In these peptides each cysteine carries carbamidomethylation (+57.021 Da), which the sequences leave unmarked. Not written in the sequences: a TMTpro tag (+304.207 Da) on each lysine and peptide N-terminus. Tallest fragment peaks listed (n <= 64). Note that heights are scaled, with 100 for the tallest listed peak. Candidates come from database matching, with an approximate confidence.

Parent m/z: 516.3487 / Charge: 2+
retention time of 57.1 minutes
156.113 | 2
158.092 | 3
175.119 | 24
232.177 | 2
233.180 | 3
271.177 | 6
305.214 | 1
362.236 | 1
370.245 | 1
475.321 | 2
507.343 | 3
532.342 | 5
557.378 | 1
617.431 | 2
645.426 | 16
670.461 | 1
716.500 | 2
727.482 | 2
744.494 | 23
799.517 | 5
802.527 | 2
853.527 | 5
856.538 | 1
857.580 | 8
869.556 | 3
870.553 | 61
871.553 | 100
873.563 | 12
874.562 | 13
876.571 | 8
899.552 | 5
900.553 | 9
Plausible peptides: {"GLGLVIR": 0.75, "GLGIVLR": 0.20}
Precursor neutral mass: 1030.683 Da
Peak annotations under the best match:
- 158.092: y(1)-NH3
- 175.119: y(1)
- 271.177: y(2)-NH3
- 305.214: tag ion
- 362.236: b(1)
- 370.245: y(3)-NH3
- 475.321: b(2)
- 507.343: precursor-H2O 2+
- 532.342: b(3)
- 557.378: y(5)
- 617.431: a(4)
- 645.426: b(4)
- 670.461: y(6)
- 716.500: a(5)
- 744.494: b(5)
- 857.580: b(6)

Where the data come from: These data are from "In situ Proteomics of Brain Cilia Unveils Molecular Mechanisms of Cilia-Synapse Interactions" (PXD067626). This sample is of Mus musculus origin. Experimental condition: extract: streptavidin-enriched biotinylated proteins; fraction: fraction 11. Digestion was done with trypsin. Fragmentation = HCD.